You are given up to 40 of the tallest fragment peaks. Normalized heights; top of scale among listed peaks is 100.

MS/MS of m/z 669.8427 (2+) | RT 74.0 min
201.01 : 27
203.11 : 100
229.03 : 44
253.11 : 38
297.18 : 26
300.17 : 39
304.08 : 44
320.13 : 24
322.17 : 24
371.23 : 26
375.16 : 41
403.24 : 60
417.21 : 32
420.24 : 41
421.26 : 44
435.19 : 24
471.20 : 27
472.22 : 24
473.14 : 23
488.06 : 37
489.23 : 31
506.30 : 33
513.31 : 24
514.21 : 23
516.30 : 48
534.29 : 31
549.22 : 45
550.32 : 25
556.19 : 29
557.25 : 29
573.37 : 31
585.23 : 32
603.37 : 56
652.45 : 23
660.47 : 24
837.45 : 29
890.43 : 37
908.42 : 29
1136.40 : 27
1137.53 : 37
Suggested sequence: VGYTISTDALDAL (0.99)
Calculated monoisotopic mass: 1337.6715 Da; Mass error: -0.5 ppm; Bond coverage: 6 of 12; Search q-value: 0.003; Specificity: one end was not made by the enzyme; Order not shown by the fragments: V1-Y3, S6-D8, L10-D11, A12-L13
Fragment annotation: 203.11 (y2) | 320.13 (b3) | 403.24 (b4-H2O) | 421.26 (b4) | 506.30 (a5) | 516.30 (b5-H2O) | 534.29 (b5) | 837.45 (b8) | 890.43 (b9-H2O) | 908.42 (b9) | 1136.40 (b11)

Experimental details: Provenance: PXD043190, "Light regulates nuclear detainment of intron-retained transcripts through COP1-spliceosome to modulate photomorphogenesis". Source organism: Arabidopsis thaliana. Sample details: genotype: DCS5 overexpression (YFP tag); treatment: immunoprecipitation bait DCS5 (YFP tag). Protein cleavage by trypsin. MS/MS on Orbitrap Fusion, fragmentation by HCD. Fragments were measured at unit resolution, so match them within 0.5 m/z.